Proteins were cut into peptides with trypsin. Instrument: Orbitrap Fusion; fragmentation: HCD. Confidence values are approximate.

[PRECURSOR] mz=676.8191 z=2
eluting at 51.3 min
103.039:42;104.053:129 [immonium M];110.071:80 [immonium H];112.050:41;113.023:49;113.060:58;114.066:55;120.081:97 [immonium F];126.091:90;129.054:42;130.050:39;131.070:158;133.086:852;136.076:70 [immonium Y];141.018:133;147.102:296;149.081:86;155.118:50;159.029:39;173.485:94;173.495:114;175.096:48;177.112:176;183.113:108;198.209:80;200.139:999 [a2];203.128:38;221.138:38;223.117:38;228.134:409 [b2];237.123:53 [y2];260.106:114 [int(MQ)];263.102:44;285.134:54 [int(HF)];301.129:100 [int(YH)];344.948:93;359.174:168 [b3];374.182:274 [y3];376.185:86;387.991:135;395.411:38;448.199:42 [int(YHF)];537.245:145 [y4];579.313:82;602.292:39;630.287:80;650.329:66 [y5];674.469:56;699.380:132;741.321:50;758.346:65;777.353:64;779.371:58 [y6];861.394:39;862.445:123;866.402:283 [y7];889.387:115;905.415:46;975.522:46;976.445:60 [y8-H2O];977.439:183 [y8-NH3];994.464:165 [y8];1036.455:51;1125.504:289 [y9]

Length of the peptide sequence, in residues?
A total of 11 residues.

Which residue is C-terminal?
Alanine, written A.

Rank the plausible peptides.
NLMQSEIYHFA
How sure: 99%
Other candidates: none in contention